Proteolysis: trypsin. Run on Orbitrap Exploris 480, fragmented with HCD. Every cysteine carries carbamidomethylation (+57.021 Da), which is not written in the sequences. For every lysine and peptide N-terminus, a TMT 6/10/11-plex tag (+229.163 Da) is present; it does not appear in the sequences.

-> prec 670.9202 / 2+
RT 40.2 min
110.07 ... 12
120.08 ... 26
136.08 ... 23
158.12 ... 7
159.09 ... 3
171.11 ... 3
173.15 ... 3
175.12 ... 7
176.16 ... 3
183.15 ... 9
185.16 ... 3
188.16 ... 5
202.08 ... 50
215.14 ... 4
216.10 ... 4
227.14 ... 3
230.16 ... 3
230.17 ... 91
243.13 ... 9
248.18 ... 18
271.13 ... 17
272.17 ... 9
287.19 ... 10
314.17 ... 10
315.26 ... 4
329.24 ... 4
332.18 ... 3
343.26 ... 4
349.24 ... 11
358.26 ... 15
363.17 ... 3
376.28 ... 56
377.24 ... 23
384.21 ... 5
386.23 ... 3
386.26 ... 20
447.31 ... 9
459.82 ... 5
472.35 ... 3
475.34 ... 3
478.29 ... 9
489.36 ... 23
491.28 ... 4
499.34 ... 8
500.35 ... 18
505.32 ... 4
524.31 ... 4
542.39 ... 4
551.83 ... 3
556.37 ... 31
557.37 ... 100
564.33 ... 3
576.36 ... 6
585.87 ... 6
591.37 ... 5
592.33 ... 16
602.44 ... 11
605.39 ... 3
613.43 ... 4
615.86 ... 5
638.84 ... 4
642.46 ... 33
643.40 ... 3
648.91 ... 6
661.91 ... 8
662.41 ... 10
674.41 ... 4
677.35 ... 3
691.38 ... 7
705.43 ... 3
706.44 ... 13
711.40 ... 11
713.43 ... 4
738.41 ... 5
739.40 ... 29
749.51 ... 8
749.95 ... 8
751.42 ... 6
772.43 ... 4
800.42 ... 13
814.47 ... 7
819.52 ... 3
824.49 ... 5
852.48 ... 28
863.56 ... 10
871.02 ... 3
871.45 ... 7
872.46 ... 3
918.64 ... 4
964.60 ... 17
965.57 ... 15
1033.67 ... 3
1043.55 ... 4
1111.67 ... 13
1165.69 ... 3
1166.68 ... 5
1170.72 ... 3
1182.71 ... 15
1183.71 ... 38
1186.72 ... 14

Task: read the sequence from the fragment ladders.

The precursor at m/z 670.9202, charge 2+, has a neutral mass of 1339.826 Da.

Series: y; read from: C-terminus; start: water plus a proton (19.018):
y1 376.28: +357.26 = K(+229.16)
y2 489.36: +113.08 = L/I
y3 602.44: +113.08 = L/I
y4 749.51: +147.07 = F
y5 863.56: +114.05 = N
y6 964.60: +101.04 = T
MH+ exceeds the last y ion by 376.23, corresponding to F with the terminal +229.16

b series, read from the N-terminus, beginning at a proton (1.007):
b1 377.24: +376.23 = F with the terminal +229.16
b2 478.29: +101.05 = T
b3 592.33: +114.04 = N
b4 739.40: +147.07 = F
b5 852.48: +113.08 = L/I
b6 965.57: +113.09 = L/I
Subtracting water and the last b ion from MH+: 357.25 = K(+229.16)

The matched peptide reads FTNFIIK and has a calculated mass of 1339.827 Da. Note that the steps do not separate L from I.

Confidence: high
Annotated peaks:
120.08	immonium F
230.17	whole tag
349.24	a1+
358.26	y1-H2O+
363.17	TNF internal
376.28	y1+
377.24	b1+
478.29	b2+
489.36	y2+
564.33	a3+
592.33	b3+
602.44	y3+
661.91	p-H2O++
662.41	p-NH3++
711.40	a4+
739.40	b4+
749.51	y4+
824.49	a5+
852.48	b5+
863.56	y5+
964.60	y6+
965.57	b6+